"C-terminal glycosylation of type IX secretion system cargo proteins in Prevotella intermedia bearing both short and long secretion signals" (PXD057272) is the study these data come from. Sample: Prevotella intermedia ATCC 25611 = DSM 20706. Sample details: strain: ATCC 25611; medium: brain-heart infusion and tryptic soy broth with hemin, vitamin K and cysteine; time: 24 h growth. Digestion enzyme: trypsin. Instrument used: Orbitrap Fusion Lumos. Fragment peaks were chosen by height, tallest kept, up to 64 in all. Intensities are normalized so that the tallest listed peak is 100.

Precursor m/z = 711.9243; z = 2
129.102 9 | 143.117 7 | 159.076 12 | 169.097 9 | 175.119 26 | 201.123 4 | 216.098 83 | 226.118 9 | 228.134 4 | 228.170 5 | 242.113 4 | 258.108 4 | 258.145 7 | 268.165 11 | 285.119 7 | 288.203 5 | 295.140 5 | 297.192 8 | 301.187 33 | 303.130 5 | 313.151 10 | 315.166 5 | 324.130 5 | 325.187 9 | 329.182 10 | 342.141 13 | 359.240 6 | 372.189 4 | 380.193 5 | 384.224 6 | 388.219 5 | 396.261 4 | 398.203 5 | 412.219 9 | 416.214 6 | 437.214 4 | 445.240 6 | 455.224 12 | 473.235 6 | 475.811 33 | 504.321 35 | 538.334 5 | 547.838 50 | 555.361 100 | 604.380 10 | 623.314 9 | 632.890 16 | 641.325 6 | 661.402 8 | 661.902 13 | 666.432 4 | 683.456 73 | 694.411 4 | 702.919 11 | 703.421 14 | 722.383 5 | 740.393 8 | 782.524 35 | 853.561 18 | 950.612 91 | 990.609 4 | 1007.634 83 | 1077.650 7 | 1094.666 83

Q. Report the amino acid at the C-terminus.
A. R, that is, arginine.

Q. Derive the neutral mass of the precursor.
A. Computed: 1421.834 Da. Method: (m/z − 1.00728) × 2.

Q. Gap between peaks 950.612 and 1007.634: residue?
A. Gap of 57.022 observed, consistent with residue mass 57.021 for glycine (G).

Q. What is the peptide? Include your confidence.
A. TGGLSGPAVKPVALR
Confidence: 99%

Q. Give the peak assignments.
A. b2 = 159.076, int(PA) = 169.097, y1 = 175.119, int(LS) = 201.123, b3 = 216.098, int(GPA) = 226.118, int(GGL) = 228.134, int(VK) = 228.170, int(SGP) = 242.113, int(GLS) = 258.145, int(PAV) = 268.165, y2 = 288.203, a4 = 301.187, int(SGPA) = 313.151, int(GGLS) = 315.166, int(GPAV) = 325.187, b4 = 329.182, y3 = 359.240, a5 = 388.219, int(PAVK) = 396.261, b5-H2O = 398.203, b5 = 416.214, a6 = 445.240, b6-H2O = 455.224, b6 = 473.235, y9^2 = 475.811, y10^2 = 504.321, y5-NH3 = 538.334, y11^2 = 547.838, y5 = 555.361, y12^2 = 604.380, b8-H2O = 623.314, y13^2 = 632.890, b8 = 641.325, y14^2 = 661.402, y14^2+i = 661.902, y6-NH3 = 666.432, y6 = 683.456, parent-H2O^2 = 702.919, parent-H2O^2+i = 703.421, b9-H2O = 722.383, b9 = 740.393, y7 = 782.524, y8 = 853.561, y9 = 950.612, y10-NH3 = 990.609, y10 = 1007.634, y11-NH3 = 1077.650, y11 = 1094.666

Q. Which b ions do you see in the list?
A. b2, b3, b4, b5, b6, b8 and b9.

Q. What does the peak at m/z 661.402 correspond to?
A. mz=661.402; ion=y14^2; description=the last 14 residues (GGLSGPAVKPVALR), charge 2+

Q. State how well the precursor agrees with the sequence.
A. The calculated value is m/z 711.9250, and the resulting error is -1.0 ppm.

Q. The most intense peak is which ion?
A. Peak m/z 555.361 -> y5: the last 5 residues (PVALR), charge 1+.